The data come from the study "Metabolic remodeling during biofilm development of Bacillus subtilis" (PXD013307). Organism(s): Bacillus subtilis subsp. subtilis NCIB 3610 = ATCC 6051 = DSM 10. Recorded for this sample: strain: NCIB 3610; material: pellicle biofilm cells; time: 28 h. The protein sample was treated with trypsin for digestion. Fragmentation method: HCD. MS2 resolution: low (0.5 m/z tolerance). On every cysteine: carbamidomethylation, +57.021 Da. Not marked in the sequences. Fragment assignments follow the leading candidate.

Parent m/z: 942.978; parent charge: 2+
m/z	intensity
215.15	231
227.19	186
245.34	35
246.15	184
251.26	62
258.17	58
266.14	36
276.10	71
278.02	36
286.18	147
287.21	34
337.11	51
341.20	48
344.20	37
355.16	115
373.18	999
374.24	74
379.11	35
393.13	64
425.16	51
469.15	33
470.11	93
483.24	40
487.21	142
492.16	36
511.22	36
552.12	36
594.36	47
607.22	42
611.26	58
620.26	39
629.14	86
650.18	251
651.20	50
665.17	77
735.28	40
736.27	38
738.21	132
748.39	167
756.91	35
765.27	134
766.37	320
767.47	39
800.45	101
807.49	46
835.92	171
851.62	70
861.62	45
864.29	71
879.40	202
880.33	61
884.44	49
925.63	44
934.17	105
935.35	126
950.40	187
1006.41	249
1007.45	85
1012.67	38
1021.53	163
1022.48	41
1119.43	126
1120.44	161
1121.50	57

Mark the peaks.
[(373.18, "y3+ or b4+"), (766.37, "b8+"), (650.18, "y5+"), (1006.41, "y9+"), (215.15, "b2+"), (879.40, "b9+"), (950.40, "b10+"), (835.92, "y16++"), (1021.53, "b11+"), (1120.44, "b12+"), (286.18, "b3+"), (487.21, "y4+"), (765.27, "y6+"), (1119.43, "y10+"), (935.35, "y8+"), (355.16, "b4-H2O+ or y3-H2O+"), (934.17, "p-H2O++"), (800.45, "y15++"), (470.11, "y4-NH3+"), (629.14, "b7+ or y11++"), (1007.45, "y9+ iso1"), (864.29, "y7+"), (276.10, "y2+"), (880.33, "b9+ iso1"), (611.26, "b7-H2O+"), (1121.50, "b12+ iso1"), (651.20, "y5+ iso1"), (1022.48, "b11+ iso1"), (483.24, "b5-H2O+"), (767.47, "b8+ iso1"), (469.15, "y4-H2O+")]

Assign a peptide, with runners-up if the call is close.
TLASQGAHIAAVDYNPEK
How sure: 0.99

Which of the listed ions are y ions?
y2, y4, y5, y6, y7, y8, y9, y10, y15 and y16.

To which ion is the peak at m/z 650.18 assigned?
Peak m/z 650.18 -> y5+: the last 5 residues (YNPEK), charge 1+.

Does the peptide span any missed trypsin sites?
It has none.